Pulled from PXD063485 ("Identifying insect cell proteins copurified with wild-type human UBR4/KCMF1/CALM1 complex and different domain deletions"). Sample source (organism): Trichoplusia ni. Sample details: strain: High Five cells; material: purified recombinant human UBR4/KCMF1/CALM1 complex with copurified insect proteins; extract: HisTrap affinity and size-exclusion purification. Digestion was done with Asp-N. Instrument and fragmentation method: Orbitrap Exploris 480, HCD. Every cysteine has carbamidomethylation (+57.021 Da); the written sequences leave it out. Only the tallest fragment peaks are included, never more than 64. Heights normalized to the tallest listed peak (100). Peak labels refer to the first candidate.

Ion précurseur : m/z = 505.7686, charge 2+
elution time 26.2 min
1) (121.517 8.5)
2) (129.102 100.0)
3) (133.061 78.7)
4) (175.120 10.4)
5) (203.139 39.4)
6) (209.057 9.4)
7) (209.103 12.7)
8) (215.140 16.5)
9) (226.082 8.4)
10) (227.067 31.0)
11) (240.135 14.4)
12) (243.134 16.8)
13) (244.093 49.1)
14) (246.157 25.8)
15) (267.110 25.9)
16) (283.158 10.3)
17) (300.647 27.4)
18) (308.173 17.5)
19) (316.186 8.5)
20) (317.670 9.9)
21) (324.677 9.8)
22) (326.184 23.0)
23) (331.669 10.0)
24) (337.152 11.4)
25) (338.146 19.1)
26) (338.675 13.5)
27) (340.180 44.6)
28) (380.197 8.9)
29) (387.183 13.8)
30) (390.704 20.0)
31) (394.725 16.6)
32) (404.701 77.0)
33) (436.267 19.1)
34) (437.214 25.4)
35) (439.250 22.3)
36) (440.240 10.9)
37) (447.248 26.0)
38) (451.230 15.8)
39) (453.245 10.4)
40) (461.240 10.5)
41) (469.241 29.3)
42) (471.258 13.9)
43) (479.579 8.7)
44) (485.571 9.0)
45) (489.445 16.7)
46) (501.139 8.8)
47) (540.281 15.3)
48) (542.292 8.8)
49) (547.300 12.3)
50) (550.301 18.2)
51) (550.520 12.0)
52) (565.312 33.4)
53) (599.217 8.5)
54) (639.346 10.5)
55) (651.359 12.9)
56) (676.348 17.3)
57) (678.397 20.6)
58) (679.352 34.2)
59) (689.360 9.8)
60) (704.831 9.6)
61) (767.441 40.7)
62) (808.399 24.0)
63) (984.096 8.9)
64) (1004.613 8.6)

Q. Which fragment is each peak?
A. y(2) at 203.139 | b(2)-H2O at 226.082 | b(2)-NH3 at 227.067 | b(2) at 244.093 | internal-VAH at 308.173 | b(6)-NH3^2+ at 331.669 | internal-AHE at 338.146 | b(6)^2+ at 340.180 | b(7)^2+ at 404.701 | internal-KVAH at 436.267 | internal-VAHE at 437.214 | y(8)-H2O^2+ at 439.250 | y(4)-H2O at 451.230 | b(4)-H2O at 453.245 | b(8)^2+ at 461.240 | y(4) at 469.241 | b(4) at 471.258 | y(5) at 540.281 | b(5) at 542.292 | y(6) at 639.346 | a(6) at 651.359 | b(6) at 679.352 | y(7) at 767.441 | b(7) at 808.399

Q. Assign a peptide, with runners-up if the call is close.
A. DQKVAHELA (confident)

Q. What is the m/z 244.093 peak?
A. The ion b(2) accounts for m/z 244.093: the first 2 residues (DQ), charge 1+.

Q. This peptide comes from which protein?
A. Trithorax group protein osa (LOC113499557, A0A7E5W5B5), residues 1652 to 1660.

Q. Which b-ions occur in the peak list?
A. b2, b4, b5, b6, b7 and b8.

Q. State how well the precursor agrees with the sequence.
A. Calculated m/z: 505.7669; error: +3.3 ppm.